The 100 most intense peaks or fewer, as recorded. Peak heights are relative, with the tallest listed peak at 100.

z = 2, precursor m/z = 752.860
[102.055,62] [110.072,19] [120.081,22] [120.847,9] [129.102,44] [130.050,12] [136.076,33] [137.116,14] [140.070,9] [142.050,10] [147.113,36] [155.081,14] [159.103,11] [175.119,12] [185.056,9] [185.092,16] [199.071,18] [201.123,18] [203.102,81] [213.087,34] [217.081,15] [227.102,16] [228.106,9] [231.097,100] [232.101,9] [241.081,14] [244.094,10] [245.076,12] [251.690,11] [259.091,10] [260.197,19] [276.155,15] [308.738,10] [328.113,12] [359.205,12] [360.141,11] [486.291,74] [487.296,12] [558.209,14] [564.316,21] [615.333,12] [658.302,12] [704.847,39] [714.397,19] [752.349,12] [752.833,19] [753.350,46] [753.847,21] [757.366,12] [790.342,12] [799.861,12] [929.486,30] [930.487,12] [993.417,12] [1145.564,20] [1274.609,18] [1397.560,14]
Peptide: TEESESQVEPEIK
How sure: 99%
Elemental formula: C62H101N15O28; Calculated monoisotopic mass: 1503.6940 Da; Species: Homo sapiens; Measured neutral mass: 1503.705 Da
Identified fragments:
* 147.113 = y1
* 260.197 = y2
* 486.291 = y4
* 615.333 = y5
* 714.397 = y6
* 929.486 = y8
* 1145.564 = y10
* 1274.609 = y11
* 231.097 = b2
* 360.141 = b3
* 129.102 = y1-H2O
* 213.087 = b2-H2O
* 558.209 = b5-H2O
* 203.102 = a2
* 199.071 = internal-ES-H2O
* 217.081 = internal-ES
* 227.102 = internal-EP
* 241.081 = internal-EE-H2O
* 259.091 = internal-EE
* 102.055 = E immonium
* 232.101 = b2 iso1
* 487.296 = y4 iso1
* 930.487 = y8 iso1

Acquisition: The sample was taken from Homo sapiens. Experimental condition: material: formalin-fixed paraffin-embedded tumor tissue; clinical group: diffuse large B-cell lymphoma; mixed: patient tumor and super-SILAC cell line standard; extract: tryptic peptides, strong anion exchange fractionation. The digesting enzyme was trypsin. Method used for fragmentation: HCD.